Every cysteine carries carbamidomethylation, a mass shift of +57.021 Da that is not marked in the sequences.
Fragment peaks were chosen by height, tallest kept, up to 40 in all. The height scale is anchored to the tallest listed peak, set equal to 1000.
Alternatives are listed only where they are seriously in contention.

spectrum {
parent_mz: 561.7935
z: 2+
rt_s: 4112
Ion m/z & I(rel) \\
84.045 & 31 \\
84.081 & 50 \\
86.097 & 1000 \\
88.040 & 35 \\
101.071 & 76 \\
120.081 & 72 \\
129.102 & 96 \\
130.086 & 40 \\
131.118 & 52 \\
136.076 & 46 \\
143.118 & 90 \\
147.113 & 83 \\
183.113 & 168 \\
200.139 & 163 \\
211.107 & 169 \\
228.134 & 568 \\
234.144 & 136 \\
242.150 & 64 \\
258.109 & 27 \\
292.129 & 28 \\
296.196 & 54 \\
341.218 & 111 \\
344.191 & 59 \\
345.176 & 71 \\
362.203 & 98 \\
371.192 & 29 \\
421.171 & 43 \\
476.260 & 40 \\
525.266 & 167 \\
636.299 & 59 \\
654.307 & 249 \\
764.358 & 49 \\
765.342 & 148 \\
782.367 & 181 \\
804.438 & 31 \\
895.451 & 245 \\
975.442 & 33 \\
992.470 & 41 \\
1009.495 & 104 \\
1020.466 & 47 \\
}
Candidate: LNLQEYQSK [99%]
PTMs: none; Chemical formula: C49H79N13O17; Intensity explained: 87%; Backbone bonds with an ion: 8 of 8
Labelled peaks: imm. E-H2O = 84.05; imm. K-NH3 = 84.08; imm. L/I = 86.10; imm. Q = 101.07; y1-H2O = 129.10; y1-NH3 = 130.09; imm. Y = 136.08; y1 = 147.11; a2 = 200.14; b2-NH3 = 211.11; b2 = 228.13; y2 = 234.14; int(LQ) = 242.15; int(QE) = 258.11; int(YQ) = 292.13; b3 = 341.22; y3-H2O = 344.19; y3-NH3 = 345.18; y3 = 362.20; int(LQE) = 371.19; int(QEY) = 421.17; y4 = 525.27; y5-H2O = 636.30; y5 = 654.31; y6-H2O = 764.36; y6-NH3 = 765.34; y6 = 782.37; y7 = 895.45; y8-NH3 = 992.47; y8 = 1009.50

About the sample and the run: Species in the dataset: Homo sapiens and Mus musculus. The protein sample was treated with trypsin for digestion. Source instrument: Q Exactive.